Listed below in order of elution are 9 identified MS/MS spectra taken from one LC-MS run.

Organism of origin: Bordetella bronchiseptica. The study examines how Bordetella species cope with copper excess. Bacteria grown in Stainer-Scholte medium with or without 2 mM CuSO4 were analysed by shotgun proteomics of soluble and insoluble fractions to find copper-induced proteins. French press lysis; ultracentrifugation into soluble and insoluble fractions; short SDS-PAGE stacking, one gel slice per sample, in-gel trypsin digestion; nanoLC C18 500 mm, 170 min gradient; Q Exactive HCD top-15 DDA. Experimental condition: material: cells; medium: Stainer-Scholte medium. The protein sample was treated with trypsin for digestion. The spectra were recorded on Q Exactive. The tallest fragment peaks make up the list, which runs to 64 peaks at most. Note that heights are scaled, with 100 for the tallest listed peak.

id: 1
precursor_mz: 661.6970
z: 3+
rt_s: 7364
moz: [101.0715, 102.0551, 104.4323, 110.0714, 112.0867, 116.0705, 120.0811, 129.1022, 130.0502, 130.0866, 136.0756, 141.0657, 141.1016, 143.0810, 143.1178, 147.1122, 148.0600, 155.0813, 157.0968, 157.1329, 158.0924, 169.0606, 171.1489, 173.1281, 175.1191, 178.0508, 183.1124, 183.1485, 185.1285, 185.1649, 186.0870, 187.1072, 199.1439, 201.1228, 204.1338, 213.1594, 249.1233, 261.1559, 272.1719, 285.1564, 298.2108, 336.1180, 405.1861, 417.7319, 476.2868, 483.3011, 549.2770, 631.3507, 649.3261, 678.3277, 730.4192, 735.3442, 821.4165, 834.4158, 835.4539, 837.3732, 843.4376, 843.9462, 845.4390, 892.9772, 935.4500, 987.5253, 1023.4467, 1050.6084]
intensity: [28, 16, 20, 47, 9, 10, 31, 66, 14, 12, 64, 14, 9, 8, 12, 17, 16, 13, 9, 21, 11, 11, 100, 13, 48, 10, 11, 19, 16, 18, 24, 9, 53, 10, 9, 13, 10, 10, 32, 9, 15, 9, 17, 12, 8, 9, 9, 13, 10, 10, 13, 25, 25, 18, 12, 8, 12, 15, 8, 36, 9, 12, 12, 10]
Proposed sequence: VVVINRPGASGVVGETAMAR, 0.90
Mods: none; Calculated monoisotopic mass: 1982.0731 Da; Order not fixed by the main ion series: I4-G11, T16-A19
What each peak is: 171.1489 is a(2) | 199.1439 is b(2) | 175.1191 is y(1) | 892.9772 is y(18)^2+ | 735.3442 is y(7) | 834.4158 is y(8) | 102.0551 is imm. E | 843.9462 is y(17)^2+ M+1 | 298.2108 is b(3) | 843.4376 is y(17)^2+ | 158.0924 is y(1)-NH3 | 1050.6084 is b(11) | 678.3277 is y(6) | 549.2770 is y(5) | 483.3011 is internal-VINR | 112.0867 is imm. R-NH3

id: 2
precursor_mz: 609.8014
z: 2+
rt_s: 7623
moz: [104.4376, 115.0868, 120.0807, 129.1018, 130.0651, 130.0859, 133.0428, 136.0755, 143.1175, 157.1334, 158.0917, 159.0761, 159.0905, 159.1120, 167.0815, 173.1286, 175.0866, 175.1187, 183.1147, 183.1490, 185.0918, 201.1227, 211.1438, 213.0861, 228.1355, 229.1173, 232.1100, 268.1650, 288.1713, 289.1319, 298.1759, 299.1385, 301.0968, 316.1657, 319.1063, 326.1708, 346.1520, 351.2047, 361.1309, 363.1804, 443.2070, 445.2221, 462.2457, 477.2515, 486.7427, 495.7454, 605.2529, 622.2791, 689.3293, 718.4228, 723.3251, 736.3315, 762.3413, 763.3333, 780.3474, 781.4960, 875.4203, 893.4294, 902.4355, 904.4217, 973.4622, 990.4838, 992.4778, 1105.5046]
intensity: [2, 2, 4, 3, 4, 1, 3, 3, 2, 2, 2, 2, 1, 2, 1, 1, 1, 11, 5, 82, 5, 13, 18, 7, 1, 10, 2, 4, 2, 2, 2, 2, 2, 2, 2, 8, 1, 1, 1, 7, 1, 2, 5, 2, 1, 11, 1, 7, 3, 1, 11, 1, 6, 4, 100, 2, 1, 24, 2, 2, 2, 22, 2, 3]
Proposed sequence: IDPIGTC(+57.02)VGMR, 0.99
Mods: carbamidomethylation on C7; Calculated monoisotopic mass: 1217.5897 Da; Order not fixed by the main ion series: G9-M10
What each peak is: 780.3474 is y(7) | 183.1490 is internal-PI-CO | 893.4294 is y(8) | 990.4838 is y(9) | 211.1438 is internal-PI | 201.1227 is a(2) | 495.7454 is y(9)^2+ | 723.3251 is y(6) | 175.1187 is y(1) | 229.1173 is b(2) | 326.1708 is b(3) | 622.2791 is y(5) | 213.0861 is internal-DP | 363.1804 is y(3) | 762.3413 is y(7)-H2O | 462.2457 is y(4) | 185.0918 is internal-DP-CO | 268.1650 is internal-PIG | 133.0428 is imm. C(cam) | 1105.5046 is y(10) | 301.0968 is internal-GTC(+57.02)-H2O | 158.0917 is y(1)-NH3 | 319.1063 is internal-GTC(+57.02) | 298.1759 is a(3) | 445.2221 is y(4)-NH3 | 159.0761 is internal-GT | 973.4622 is y(9)-NH3 | 289.1319 is y(2)-NH3 | 875.4203 is y(8)-H2O | 605.2529 is y(5)-NH3 | 346.1520 is y(3)-NH3 | 486.7427 is y(9)-H2O^2+

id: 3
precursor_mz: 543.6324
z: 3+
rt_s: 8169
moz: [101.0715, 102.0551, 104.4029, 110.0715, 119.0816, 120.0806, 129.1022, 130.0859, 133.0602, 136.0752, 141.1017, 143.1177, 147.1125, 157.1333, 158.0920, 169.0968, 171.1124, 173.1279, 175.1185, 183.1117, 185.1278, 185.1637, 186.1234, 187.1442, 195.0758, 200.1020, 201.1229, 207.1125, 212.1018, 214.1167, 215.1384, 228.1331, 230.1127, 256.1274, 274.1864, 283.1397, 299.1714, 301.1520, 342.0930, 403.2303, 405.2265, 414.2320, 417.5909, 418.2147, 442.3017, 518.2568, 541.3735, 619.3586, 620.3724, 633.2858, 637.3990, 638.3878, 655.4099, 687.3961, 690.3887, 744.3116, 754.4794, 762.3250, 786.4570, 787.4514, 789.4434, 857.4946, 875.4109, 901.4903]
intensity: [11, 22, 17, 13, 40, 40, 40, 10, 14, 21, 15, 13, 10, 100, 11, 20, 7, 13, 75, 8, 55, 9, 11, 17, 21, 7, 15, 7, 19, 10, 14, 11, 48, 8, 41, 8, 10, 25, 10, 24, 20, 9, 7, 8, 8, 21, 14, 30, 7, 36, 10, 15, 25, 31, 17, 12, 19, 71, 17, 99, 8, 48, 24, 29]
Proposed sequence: KLVTVNVLEDDEVR, 0.99
Mods: none; Calculated monoisotopic mass: 1627.8781 Da; Order not fixed by the main ion series: K1-T4
What each peak is: 175.1185 is y(1) | 762.3250 is y(6) | 274.1864 is y(2) | 633.2858 is y(5) | 655.4099 is b(6) | 875.4109 is y(7) | 403.2303 is y(3) | 102.0551 is imm. E | 518.2568 is y(4) | 754.4794 is b(7) | 638.3878 is b(6)-NH3 | 541.3735 is b(5) | 744.3116 is y(6)-H2O | 158.0920 is y(1)-NH3 | 637.3990 is b(6)-H2O | 414.2320 is internal-VTVN | 442.3017 is b(4)
Further peaks fit a co-eluting peptide: TQAVGLVGWR (2+, m/z 543.81): 230.1127 is b(2) | 301.1520 is b(3) | 687.3961 is y(6) | 786.4570 is y(7) | 857.4946 is y(8)

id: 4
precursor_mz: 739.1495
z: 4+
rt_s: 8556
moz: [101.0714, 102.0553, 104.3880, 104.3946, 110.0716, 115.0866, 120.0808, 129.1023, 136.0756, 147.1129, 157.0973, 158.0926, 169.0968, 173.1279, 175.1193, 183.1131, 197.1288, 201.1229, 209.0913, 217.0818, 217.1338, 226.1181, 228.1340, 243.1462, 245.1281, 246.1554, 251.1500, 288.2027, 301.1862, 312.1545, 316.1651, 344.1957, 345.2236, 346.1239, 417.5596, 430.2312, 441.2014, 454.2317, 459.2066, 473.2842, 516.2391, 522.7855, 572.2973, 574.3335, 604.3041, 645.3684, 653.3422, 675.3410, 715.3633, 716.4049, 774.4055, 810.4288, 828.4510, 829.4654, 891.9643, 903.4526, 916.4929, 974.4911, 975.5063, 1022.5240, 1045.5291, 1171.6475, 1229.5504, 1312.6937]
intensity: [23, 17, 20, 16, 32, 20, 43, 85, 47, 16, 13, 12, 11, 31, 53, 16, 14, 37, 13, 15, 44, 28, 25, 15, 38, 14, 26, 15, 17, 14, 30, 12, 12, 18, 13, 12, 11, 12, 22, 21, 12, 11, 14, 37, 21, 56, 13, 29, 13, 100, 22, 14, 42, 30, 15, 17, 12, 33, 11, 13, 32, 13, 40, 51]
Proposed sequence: LSEELKQPFVVENKPGANGSIAATQVAR, 0.90
Mods: none; Calculated monoisotopic mass: 2952.5669 Da; Order not fixed by the main ion series: L1-S2, K6-Q7, P8-V10, V11-K14, P15-I21
What each peak is: 716.4049 is y(7) | 645.3684 is y(6) | 175.1193 is y(1) | 1312.6937 is y(14) | 120.0808 is imm. F | 828.4510 is b(7) | 574.3335 is y(5) | 201.1229 is b(2) | 173.1279 is a(2) | 226.1181 is internal-PGA | 101.0714 is imm. Q | 459.2066 is b(4) | 473.2842 is y(4) | 346.1239 is internal-SEE | 102.0553 is imm. E | 183.1131 is b(2)-H2O | 891.9643 is y(18)^2+ | 312.1545 is b(3)-H2O | 572.2973 is b(5) | 810.4288 is b(7)-H2O | 246.1554 is y(2) | 1171.6475 is b(10) | 345.2236 is y(3) | 158.0926 is y(1)-NH3 | 344.1957 is internal-PFV | 441.2014 is b(4)-H2O

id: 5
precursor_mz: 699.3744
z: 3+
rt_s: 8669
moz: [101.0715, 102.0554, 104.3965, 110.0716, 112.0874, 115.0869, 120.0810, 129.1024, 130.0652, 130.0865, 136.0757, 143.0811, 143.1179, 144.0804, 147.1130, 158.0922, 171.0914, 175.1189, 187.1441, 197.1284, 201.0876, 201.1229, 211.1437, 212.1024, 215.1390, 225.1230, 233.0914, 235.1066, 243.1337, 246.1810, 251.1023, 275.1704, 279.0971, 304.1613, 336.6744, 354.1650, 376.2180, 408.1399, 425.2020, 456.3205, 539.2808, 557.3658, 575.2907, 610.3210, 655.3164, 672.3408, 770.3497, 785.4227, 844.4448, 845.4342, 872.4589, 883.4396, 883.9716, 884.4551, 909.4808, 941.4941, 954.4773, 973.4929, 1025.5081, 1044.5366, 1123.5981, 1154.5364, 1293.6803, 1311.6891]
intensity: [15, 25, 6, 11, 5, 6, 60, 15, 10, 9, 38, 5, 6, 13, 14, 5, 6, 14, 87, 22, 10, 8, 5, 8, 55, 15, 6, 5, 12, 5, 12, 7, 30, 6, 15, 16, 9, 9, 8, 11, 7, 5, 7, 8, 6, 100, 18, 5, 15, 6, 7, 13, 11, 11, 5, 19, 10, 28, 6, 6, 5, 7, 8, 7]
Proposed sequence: TLDGIDRPAIATSIPNQTGR, 0.90
Mods: none; Calculated monoisotopic mass: 2095.1022 Da; Order not fixed by the main ion series: T1-L2, G4-I10, N16-G19
What each peak is: 672.3408 is y(6) | 187.1441 is a(2) | 215.1390 is b(2) | 973.4929 is y(9) | 197.1284 is b(2)-H2O | 941.4941 is y(18)^2+ | 336.6744 is y(6)^2+ | 101.0715 is imm. Q | 175.1189 is y(1) | 883.9716 is y(17)^2+ | 1293.6803 is b(13)-H2O | 201.1229 is internal-SI | 212.1024 is internal-PN | 872.4589 is y(8) | 1311.6891 is b(13) | 575.2907 is y(5) | 1044.5366 is y(10) | 655.3164 is y(6)-NH3 | 785.4227 is y(7) | 158.0922 is y(1)-NH3 | 211.1437 is internal-IP | 1123.5981 is b(11) | 112.0874 is imm. R-NH3
Further peaks fit a co-eluting peptide: ELEAALC(+57.02)AYTGAK (2+, m/z 698.84): 147.1130 is y(1) | 243.1337 is b(2) | 275.1704 is y(3) | 376.2180 is y(4) | 539.2808 is y(5) | 610.3210 is y(6) | 770.3497 is y(7) | 1025.5081 is y(10)

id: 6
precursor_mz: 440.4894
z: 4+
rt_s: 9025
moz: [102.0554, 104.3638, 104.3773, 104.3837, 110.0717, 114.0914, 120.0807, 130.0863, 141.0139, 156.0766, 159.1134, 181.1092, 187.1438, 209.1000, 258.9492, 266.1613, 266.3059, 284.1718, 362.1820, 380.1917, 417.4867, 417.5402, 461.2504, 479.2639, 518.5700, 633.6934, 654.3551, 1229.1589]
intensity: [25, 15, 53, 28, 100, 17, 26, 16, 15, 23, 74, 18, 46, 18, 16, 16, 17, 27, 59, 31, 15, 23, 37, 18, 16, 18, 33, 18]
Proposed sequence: EIHVPETISVADLAHK, 0.90
Mods: none; Calculated monoisotopic mass: 1757.9312 Da; Order not fixed by the main ion series: E1-H3, P5-V10, A11-A14, H15-K16
What each peak is: 110.0717 is imm. H | 362.1820 is b(3)-H2O | 461.2504 is b(4)-H2O | 654.3551 is y(6) | 380.1917 is b(3) | 284.1718 is y(2) | 102.0554 is a(1) | 479.2639 is b(4) | 266.1613 is y(2)-H2O | 130.0863 is y(1)-NH3

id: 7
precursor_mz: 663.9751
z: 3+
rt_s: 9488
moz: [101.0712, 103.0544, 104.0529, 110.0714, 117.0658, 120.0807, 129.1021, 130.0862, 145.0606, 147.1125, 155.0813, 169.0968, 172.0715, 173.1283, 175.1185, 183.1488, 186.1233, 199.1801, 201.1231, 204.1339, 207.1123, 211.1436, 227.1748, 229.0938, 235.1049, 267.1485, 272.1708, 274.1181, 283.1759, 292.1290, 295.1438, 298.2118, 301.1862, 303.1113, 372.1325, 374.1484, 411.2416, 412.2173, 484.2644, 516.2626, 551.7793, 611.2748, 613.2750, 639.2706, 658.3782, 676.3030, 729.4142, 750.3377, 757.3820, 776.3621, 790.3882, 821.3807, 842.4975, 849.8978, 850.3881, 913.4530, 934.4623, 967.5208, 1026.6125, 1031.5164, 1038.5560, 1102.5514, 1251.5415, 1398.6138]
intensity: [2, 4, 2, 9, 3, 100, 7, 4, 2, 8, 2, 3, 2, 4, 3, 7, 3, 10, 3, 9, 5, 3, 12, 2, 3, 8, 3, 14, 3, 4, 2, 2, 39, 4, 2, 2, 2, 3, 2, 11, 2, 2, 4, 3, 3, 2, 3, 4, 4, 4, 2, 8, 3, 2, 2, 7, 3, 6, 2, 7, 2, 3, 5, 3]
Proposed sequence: GSFFSLDADHPNC(+57.02)LQPGK, 0.90
Mods: carbamidomethylation on C13; Calculated monoisotopic mass: 1988.9051 Da; Order not fixed by the main ion series: G1-S2, S5-L6, D7-H10, P11-Q15
What each peak is: 120.0807 is imm. F | 301.1862 is y(3) | 274.1181 is b(3)-H2O | 204.1339 is y(2) | 110.0714 is imm. H | 147.1125 is y(1) | 267.1485 is internal-FF-CO | 913.4530 is y(8) | 129.1021 is y(1)-H2O | 207.1123 is internal-SF-CO | 776.3621 is y(14)^2+ | 292.1290 is b(3) | 130.0862 is y(1)-NH3 | 613.2750 is internal-PNC(+57.02)LQ | 173.1283 is internal-SL-CO | 283.1759 is y(3)-H2O | 412.2173 is y(4)-NH3 | 186.1233 is y(2)-H2O | 235.1049 is internal-SF | 201.1231 is internal-SL | 117.0658 is a(2) | 145.0606 is b(2) | 101.0712 is imm. Q | 155.0813 is internal-PG | 849.8978 is y(15)^2+ | 372.1325 is internal-PNC(+57.02) | 295.1438 is internal-FF | 676.3030 is y(12)^2+

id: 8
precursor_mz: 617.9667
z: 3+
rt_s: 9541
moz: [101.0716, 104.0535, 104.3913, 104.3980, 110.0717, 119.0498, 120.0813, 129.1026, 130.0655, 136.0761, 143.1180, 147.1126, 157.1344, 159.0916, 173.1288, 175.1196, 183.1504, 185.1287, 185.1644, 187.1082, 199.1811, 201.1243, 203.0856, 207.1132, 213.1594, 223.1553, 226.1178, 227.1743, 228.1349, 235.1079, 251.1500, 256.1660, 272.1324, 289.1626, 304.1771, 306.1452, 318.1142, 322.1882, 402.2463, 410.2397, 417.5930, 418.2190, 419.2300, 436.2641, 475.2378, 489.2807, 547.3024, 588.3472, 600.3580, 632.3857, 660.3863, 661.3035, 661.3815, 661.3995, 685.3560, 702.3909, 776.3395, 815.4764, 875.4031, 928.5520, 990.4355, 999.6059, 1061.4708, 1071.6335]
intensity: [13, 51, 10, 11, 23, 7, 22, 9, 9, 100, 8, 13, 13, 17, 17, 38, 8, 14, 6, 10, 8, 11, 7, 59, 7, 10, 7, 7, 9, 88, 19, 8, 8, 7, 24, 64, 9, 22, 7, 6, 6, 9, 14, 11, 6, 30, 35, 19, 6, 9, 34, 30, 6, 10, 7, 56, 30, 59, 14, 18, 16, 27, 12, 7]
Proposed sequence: HIAPQIMADVDGENWR, 0.99
Mods: none; Calculated monoisotopic mass: 1850.8734 Da; Order not fixed by the main ion series: H1-I2, P4-Q5, G12-E13, N14-W15
What each peak is: 104.0535 is imm. M | 175.1196 is y(1) | 547.3024 is b(5) | 660.3863 is b(6) | 776.3395 is y(6) | 661.3035 is y(5) | 304.1771 is b(3)-H2O | 110.0717 is imm. H | 322.1882 is b(3) | 251.1500 is b(2) | 159.0916 is imm. W | 990.4355 is y(8) | 875.4031 is y(7) | 101.0716 is imm. Q | 1061.4708 is y(9) | 223.1553 is a(2) | 632.3857 is a(6) | 318.1142 is internal-MAD | 475.2378 is y(3) | 410.2397 is internal-IAPQ
Further peaks fit a co-eluting peptide: YAALLNVSINR (2+, m/z 617.35): 235.1079 is b(2) | 289.1626 is y(2) | 306.1452 is b(3) | 402.2463 is y(3) | 419.2300 is b(4) | 489.2807 is y(4) | 588.3472 is y(5) | 702.3909 is y(6) | 815.4764 is y(7)

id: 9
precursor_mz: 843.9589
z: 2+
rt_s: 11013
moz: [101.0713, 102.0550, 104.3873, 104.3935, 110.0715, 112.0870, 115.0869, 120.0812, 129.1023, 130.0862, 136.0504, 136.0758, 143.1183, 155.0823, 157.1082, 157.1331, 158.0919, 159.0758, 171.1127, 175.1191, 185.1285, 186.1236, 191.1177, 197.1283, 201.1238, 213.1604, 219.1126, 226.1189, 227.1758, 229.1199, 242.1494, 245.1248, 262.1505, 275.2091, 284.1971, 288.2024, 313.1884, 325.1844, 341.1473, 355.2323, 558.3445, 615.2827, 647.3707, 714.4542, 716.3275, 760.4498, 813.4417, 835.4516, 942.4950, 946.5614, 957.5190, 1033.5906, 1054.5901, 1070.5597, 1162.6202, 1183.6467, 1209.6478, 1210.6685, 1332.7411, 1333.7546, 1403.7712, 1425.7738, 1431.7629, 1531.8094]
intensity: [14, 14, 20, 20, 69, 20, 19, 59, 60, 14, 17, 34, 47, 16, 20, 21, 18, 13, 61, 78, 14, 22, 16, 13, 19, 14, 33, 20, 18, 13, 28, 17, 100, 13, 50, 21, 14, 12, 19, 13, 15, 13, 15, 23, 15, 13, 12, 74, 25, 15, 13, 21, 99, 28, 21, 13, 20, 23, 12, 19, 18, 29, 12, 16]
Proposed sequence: RGNTGETLIQLLESR, 0.99
Mods: none; Calculated monoisotopic mass: 1685.9060 Da; Order not fixed by the main ion series: R1-E6, L12-E13
What each peak is: 262.1505 is y(2) | 175.1191 is y(1) | 835.4516 is precursor-NH3^2+ | 1425.7738 is b(13) | 1070.5597 is b(10) | 942.4950 is b(9) | 112.0870 is imm. R-NH3 | 157.1082 is y(1)-H2O | 158.0919 is y(1)-NH3 | 245.1248 is y(2)-NH3 | 716.3275 is b(7) | 101.0713 is imm. Q | 102.0550 is imm. E | 1183.6467 is b(11) | 615.2827 is b(6)
Further peaks fit a co-eluting peptide: AVLAGLESSVLASVDKK (2+, m/z 843.99): 171.1127 is b(2) | 275.2091 is y(2) | 284.1971 is b(3) | 355.2323 is b(4) | 647.3707 is y(6) | 946.5614 is y(9) | 1033.5906 is y(10) | 1332.7411 is y(13) | 1403.7712 is y(14)